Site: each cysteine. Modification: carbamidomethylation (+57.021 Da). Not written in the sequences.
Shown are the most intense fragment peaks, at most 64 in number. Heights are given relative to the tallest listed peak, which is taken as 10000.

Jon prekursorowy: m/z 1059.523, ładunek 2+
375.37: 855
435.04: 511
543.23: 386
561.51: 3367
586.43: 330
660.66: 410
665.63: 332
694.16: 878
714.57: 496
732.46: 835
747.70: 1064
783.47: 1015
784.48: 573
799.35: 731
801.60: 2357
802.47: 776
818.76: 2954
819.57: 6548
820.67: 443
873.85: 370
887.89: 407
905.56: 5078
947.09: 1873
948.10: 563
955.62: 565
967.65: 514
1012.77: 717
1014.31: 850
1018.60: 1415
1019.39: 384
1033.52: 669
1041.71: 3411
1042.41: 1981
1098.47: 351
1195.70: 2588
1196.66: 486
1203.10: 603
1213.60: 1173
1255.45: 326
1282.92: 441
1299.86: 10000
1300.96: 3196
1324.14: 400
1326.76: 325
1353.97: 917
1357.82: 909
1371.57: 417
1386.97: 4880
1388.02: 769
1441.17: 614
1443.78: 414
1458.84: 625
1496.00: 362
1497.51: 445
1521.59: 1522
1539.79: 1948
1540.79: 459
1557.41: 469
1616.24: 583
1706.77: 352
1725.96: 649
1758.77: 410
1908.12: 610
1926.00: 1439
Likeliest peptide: no confident match

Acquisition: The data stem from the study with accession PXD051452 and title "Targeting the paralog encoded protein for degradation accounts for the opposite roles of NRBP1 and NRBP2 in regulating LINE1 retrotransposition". Source organism: Homo sapiens. The proteins underwent trypsin digestion. Fragment m/z values are accurate only to about 0.5.